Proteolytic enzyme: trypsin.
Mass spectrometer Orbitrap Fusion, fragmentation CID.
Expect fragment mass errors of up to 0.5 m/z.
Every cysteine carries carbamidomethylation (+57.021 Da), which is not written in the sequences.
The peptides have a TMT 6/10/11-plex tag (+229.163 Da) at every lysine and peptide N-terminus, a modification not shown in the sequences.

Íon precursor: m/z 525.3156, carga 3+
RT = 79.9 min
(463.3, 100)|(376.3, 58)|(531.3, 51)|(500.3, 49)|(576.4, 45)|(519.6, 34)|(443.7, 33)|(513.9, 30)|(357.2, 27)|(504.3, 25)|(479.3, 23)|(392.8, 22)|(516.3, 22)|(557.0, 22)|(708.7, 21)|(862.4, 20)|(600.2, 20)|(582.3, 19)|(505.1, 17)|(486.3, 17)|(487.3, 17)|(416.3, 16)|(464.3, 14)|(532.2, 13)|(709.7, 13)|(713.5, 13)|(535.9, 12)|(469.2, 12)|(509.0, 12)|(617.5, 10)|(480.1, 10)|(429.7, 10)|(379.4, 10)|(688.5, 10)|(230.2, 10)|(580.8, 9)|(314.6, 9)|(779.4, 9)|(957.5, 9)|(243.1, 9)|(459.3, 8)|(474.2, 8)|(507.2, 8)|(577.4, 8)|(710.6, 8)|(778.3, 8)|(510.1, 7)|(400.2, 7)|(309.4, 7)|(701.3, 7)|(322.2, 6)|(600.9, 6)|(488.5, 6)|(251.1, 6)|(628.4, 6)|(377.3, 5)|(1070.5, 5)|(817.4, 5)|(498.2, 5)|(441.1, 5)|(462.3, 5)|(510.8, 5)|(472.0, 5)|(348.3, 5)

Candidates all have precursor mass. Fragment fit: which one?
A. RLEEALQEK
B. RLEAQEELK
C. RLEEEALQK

Chosen: C (RLEEEALQK).

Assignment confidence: very high, 99%
Ions assigned:
- y3^2+, 309.4
- b3^2+, 314.6
- y1, 376.3
- y1 M+1, 377.3
- b4^2+, 379.4
- b5^2+, 443.7
- y6^2+, 474.2
- b6^2+, 479.3
- y2-H2O, 486.3
- y2, 504.3
- parent-H2O^3+, 519.6
- b7^2+, 535.9
- y3, 617.5
- b3, 628.4
- y4, 688.5
- y5, 817.4
- b6, 957.5
- b7, 1070.5